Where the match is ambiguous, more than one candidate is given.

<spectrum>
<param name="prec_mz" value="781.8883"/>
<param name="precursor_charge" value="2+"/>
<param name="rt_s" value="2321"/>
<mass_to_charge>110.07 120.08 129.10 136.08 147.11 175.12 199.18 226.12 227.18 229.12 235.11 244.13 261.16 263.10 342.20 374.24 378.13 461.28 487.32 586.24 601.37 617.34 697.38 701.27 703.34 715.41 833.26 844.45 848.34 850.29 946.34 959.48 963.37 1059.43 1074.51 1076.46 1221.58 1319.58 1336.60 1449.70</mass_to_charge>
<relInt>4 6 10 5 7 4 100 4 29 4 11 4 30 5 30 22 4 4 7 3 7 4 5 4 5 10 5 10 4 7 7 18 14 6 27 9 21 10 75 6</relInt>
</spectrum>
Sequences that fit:
#1 IIDFDDENNIINK (99%)
Molecular formula: C68H107N17O25; Share of listed intensity explained: 86%; Bonds covered: 12 of 12; Observed mass: 1561.762 Da
Peak annotations:
120.08 Imm-F
129.10 y1-H2O
147.11 y1
199.18 a2
227.18 b2
229.12 ID internal
235.11 DF-CO internal
244.13 y2-NH3
261.16 y2
263.10 DF internal
342.20 b3
374.24 y3
378.13 DFD internal
487.32 y4
601.37 y5
715.41 y6
844.45 y7
959.48 y8
1059.43 b9-NH3
1074.51 y9
1076.46 b9
1221.58 y10
1319.58 y11-NH3
1336.60 y11
1449.70 y12

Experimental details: The sample comes from Homo sapiens. The data were collected using HCD fragmentation.